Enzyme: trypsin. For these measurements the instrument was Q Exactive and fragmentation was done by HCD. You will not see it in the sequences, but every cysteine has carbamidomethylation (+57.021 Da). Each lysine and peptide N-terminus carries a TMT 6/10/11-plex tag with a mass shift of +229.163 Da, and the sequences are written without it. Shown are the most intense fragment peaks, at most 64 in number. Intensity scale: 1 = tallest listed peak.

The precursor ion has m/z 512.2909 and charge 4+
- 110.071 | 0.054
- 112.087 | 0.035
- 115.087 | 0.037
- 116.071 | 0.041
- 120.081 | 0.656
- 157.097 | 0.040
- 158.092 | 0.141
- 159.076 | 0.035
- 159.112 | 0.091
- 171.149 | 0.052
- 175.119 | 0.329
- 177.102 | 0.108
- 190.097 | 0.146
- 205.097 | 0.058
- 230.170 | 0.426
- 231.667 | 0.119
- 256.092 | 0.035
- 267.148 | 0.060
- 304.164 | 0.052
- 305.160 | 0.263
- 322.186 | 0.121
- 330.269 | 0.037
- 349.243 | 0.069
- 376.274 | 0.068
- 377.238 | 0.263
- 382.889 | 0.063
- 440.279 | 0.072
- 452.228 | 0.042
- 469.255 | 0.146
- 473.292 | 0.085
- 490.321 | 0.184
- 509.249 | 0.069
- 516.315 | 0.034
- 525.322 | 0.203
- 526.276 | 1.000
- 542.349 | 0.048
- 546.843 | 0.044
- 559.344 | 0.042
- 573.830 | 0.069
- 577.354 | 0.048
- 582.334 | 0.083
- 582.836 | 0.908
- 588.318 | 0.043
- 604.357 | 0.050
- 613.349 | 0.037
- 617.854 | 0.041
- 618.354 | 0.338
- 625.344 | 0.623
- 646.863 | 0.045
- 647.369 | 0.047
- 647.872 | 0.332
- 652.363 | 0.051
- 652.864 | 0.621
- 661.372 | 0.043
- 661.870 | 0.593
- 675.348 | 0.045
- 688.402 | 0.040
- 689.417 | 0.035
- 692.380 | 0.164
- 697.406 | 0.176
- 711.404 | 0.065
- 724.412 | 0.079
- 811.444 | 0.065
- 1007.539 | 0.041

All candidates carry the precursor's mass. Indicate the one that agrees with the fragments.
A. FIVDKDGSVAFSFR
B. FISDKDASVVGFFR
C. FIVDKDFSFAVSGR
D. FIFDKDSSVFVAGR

Answer: B
Matched fragment ions of the b and y series: 4 for A, 16 for B, 3 for C and 4 for D.

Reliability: 0.99
Peak identities: 112.087 imm R-NH3, 120.081 imm F, 157.097 internal VG, 158.092 y1-NH3, 159.076 internal AS, 175.119 y1, 177.102 internal GF-CO, 205.097 internal GF, 230.170 intact tag, 304.164 internal VGF, 305.160 y2-NH3, 322.186 y2, 349.243 a1, 377.238 b1, 452.228 y3-NH3, 469.255 y3, 473.292 internal DK, 490.321 b2, 509.249 y4-NH3, 516.315 b5-H2O++, 525.322 b5++, 526.276 y4, 559.344 b3-H2O, 573.830 b6-H2O++, 577.354 b3, 582.836 b6++, 588.318 internal DKD, 618.354 b7++, 625.344 y5, 652.864 b8-H2O++, 661.870 b8++, 675.348 internal SDKD, 692.380 b4, 711.404 b9++, 724.412 y6, 811.444 y7